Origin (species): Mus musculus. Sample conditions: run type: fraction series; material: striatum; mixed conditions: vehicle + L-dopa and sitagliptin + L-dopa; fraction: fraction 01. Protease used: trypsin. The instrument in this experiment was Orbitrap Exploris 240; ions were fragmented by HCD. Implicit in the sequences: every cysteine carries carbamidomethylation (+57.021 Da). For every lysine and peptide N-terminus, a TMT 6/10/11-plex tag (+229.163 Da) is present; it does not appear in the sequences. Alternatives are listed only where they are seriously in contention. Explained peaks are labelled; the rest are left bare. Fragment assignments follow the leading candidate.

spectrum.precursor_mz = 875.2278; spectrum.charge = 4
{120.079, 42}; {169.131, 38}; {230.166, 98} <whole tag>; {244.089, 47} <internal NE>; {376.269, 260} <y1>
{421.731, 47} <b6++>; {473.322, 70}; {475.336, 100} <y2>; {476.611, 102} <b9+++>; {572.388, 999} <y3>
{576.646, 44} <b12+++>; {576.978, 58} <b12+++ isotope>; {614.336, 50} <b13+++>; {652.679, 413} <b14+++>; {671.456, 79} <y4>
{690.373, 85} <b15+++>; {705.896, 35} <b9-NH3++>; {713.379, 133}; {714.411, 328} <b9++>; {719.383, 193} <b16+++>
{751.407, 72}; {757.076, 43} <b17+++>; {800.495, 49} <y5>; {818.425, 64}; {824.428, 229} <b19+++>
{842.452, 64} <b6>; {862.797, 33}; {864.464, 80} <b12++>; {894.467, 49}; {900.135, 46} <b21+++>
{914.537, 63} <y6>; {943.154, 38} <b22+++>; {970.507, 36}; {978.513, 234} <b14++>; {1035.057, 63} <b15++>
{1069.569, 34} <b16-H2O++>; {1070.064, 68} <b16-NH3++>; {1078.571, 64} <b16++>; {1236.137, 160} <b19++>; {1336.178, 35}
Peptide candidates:
1. GGNLRDKLDGNELDLSLSDLNEVPVK | 99%
Modified residues: only the fixed ones | Mass error: -15.0 ppm | Bond coverage: 15 of 25 | Source protein: Leucine-rich repeat-containing protein 59 (Lrrc59, Q922Q8)